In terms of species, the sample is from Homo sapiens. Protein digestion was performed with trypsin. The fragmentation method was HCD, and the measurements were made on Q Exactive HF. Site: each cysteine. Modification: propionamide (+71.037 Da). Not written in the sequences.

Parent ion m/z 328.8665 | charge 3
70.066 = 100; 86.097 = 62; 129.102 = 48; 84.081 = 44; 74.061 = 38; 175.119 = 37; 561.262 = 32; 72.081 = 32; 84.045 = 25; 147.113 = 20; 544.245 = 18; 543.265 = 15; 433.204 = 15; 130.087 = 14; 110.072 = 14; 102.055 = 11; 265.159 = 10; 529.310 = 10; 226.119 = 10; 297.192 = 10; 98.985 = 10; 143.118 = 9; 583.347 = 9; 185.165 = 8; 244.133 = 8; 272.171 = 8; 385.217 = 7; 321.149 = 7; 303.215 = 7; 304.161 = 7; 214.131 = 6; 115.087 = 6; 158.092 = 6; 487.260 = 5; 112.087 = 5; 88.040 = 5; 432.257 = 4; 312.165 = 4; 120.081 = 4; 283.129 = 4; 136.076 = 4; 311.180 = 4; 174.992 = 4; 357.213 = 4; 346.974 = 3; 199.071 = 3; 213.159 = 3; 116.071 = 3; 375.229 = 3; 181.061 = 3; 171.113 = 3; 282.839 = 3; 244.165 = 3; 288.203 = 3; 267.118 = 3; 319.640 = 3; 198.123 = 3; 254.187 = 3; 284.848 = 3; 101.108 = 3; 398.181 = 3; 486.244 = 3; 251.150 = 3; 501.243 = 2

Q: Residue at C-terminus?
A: That is arginine (R).

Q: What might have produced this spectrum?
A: {"DKLVPEKR": "95%"}

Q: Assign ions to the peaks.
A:
70.066,Imm-P
86.097,Imm-L/I
84.081,Imm-K-NH3
175.119,y1
72.081,Imm-V
84.045,Imm-E-H2O
102.055,Imm-E
265.159,y4++
529.310,y4
226.119,b2-H2O
244.133,b2
303.215,y2
158.092,y1-NH3
112.087,Imm-R-NH3
88.040,a1
432.257,y3
357.213,b3
101.108,Imm-K

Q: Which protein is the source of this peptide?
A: Histone acetyltransferase KAT2A (KAT2A, Q92830), residues 342 to 349.

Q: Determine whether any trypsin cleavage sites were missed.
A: Cleavage did not occur after K2 and K7; the total is 2.

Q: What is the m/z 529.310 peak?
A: The identity of the m/z 529.310 peak is y4: the last 4 residues (PEKR), charge 1+.